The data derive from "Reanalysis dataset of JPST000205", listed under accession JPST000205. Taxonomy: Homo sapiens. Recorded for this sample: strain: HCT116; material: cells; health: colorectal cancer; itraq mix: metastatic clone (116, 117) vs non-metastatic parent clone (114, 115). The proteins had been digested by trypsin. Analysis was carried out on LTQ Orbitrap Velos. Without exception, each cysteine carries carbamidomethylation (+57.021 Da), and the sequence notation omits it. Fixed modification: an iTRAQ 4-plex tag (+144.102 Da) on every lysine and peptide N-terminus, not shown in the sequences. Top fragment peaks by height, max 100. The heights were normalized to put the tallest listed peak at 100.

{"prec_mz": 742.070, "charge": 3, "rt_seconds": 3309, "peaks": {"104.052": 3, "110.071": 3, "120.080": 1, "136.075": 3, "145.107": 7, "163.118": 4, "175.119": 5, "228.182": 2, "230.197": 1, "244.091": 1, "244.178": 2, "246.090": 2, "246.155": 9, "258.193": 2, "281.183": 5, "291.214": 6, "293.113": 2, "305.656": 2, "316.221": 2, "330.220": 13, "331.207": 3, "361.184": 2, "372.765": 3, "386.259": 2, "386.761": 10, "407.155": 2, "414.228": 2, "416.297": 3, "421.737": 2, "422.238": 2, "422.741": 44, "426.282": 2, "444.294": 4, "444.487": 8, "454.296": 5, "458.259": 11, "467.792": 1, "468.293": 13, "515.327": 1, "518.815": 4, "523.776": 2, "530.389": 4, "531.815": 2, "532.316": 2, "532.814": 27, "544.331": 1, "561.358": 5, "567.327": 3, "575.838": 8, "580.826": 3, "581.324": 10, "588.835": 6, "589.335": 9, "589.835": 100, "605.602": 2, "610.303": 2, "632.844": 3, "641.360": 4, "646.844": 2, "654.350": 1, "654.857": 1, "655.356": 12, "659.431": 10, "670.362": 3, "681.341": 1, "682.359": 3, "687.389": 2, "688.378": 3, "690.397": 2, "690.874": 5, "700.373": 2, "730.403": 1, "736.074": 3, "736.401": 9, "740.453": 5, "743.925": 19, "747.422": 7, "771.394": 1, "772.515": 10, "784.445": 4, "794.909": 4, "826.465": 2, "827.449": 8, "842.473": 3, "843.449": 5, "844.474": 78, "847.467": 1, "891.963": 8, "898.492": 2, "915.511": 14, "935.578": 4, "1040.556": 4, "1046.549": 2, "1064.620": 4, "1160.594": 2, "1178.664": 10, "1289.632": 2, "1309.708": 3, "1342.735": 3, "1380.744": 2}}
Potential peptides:
1. LKEIYENMAPGENKR (confidence 0.99)
Formula: C89[13C]9H162N25[15N]3O28S; Explained intensity: 73%; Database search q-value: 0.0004; Taxon: Homo sapiens
Annotated peaks: 104.052 -> Imm-M; 136.075 -> Imm-Y; 145.107 -> whole tag; 175.119 -> y1; 230.197 -> a1; 244.091 -> int(EN); 246.090 -> int(NM); 258.193 -> b1; 281.183 -> y3^2; 293.113 -> int(YE); 330.220 -> b3^2; 386.761 -> b4^2; 407.155 -> int(YEN); 414.228 -> y6-17^2; 422.741 -> y6^2; 458.259 -> y7^2; 468.293 -> b5^2; 515.327 -> int(KEI); 523.776 -> y8^2; 530.389 -> b2; 532.814 -> b6^2; 544.331 -> y3-17; 561.358 -> y3; 580.826 -> b7-18^2; 581.324 -> b7-17^2; 589.835 -> b7^2; 646.844 -> b8-17^2; 655.356 -> b8^2; 659.431 -> b3; 670.362 -> int(PGENK); 682.359 -> b9-17^2; 690.397 -> y4; 690.874 -> b9^2; 736.074 -> parent-18^3; 736.401 -> parent-17^3; 747.422 -> y5; 772.515 -> b4; 826.465 -> y6-18; 827.449 -> y6-17; 844.474 -> y6; 898.492 -> y7-17; 915.511 -> y7; 935.578 -> b5; 1046.549 -> y8; 1064.620 -> b6; 1160.594 -> y9; 1178.664 -> b7; 1289.632 -> y10; 1309.708 -> b8; 1380.744 -> b9